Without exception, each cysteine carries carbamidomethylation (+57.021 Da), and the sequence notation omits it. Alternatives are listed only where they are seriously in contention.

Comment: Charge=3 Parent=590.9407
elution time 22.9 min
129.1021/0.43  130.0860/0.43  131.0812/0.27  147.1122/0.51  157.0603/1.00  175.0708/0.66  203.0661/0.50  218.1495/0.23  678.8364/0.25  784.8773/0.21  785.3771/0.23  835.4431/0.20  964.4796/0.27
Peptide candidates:
  SDPDARPCPERDLDK	weak, 60%
  something unlisted	weak, 40%
Observed mass: 1769.800 Da
Annotated peaks:
129.1021/0.43[y1-H2O]  130.0860/0.43[y1-NH3]  131.0812/0.27[?]  147.1122/0.51[y1]  157.0603/1.00[?]  175.0708/0.66[a2]  203.0661/0.50[b2]  218.1495/0.23[?]  678.8364/0.25[y11++]  784.8773/0.21[y13++]  785.3771/0.23[y13++ isotope]  835.4431/0.20[?]  964.4796/0.27[?]

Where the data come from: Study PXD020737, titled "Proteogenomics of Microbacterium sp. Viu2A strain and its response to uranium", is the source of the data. The biological material was derived from Microbacterium sp. Proteolytic enzyme: trypsin. The instrument was Q Exactive HF.